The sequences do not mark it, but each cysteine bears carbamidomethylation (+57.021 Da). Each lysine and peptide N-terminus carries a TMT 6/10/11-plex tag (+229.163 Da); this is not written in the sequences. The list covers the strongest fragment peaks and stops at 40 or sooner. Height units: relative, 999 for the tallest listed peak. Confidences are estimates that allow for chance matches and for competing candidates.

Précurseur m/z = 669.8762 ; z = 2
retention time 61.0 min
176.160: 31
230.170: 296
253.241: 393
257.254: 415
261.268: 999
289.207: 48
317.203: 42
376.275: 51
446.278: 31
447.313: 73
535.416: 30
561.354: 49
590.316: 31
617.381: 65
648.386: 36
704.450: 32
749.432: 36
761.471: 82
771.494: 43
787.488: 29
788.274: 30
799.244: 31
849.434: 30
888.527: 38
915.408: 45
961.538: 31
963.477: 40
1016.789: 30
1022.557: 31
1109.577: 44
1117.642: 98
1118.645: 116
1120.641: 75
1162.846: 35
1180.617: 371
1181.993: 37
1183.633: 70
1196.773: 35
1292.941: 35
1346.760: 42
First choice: STCISQGK
Assignment confidence: probable, 90%
Not ruled out: none in contention
Modified residues: only the fixed ones | Intensity explained: 17% | Backbone bonds with an ion: 5 of 7 | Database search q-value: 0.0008 | Protein: Tethering factor for nuclear proteasome sts1 (MGAL_10B023056, A0A8B6HQZ5) | Location: 230-237 | Organism: Mytilus galloprovincialis | Neutral mass: 1337.738 Da
Annotation: [(230.170, "whole tag"), (289.207, "a1"), (317.203, "b1"), (376.275, "y1"), (561.354, "y3"), (648.386, "y4"), (761.471, "y5"), (963.477, "b7"), (1022.557, "y7")]

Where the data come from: Species of origin: Mytilus galloprovincialis. Digest: trypsin. Instrument: LTQ Orbitrap Elite.